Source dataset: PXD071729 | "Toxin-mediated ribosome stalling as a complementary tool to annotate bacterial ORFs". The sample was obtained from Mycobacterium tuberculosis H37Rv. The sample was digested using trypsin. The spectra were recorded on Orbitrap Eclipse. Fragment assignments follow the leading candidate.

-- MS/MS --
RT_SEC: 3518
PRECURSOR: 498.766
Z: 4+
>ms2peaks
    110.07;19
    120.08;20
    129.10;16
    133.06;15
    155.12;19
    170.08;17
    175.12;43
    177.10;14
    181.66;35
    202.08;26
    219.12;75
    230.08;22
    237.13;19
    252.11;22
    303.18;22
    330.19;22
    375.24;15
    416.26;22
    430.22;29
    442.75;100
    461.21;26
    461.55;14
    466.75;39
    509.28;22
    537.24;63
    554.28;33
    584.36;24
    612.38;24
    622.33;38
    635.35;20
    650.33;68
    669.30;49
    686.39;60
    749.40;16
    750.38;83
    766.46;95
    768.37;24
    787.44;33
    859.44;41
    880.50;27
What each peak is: y(1) at 175.12; y(3) at 303.18; y(4) at 416.26; y(6) at 612.38; y(8) at 766.46; y(9) at 880.50; y(10)++ at 509.28; y(12)++ at 622.33; b(2) at 237.13; b(5) at 537.24; b(6) at 650.33; b(7) at 749.40; immonium H at 110.07
Candidate sequences: {"VHGDQIVPEHNPGPVLAGR": 0.99}
Monoisotopic mass: 1991.0337 Da | Matched intensity: 35% | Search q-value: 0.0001 | Source protein: TIGR03089 family protein (Rv3268, P96873) | Location: 151-169 | Species: Mycobacterium tuberculosis | Neutral mass: 1991.035 Da | Order taken from the database: V1-H2, G3-Q5, P8-E9, P12-G13, P14-V15, A17-G18